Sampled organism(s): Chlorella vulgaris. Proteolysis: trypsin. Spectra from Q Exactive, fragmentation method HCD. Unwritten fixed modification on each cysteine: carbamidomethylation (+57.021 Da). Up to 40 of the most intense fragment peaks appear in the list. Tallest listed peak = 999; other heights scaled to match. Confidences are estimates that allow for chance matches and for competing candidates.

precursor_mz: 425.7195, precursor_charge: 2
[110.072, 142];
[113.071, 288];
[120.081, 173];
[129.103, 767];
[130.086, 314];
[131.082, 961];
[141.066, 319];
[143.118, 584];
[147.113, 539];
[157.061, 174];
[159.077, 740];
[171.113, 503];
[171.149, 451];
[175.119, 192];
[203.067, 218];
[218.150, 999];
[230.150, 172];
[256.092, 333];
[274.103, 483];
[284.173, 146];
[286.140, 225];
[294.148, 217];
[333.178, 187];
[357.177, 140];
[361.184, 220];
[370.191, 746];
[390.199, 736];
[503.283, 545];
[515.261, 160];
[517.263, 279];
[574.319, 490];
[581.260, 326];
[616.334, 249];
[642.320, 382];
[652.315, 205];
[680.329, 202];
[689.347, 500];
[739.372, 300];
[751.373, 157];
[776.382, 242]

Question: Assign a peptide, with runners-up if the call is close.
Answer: VAVTADM(ox)K (very strong, 99%)

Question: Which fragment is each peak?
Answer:
129.103,y1-H2O
143.118,a2
147.113,y1
171.113,b2
581.260,y5
130.086,y1-NH3
517.263,y5-CH4SO
616.334,y6-CH4SO
294.148,y2
680.329,y6
230.150,y2-CH4SO
751.373,y7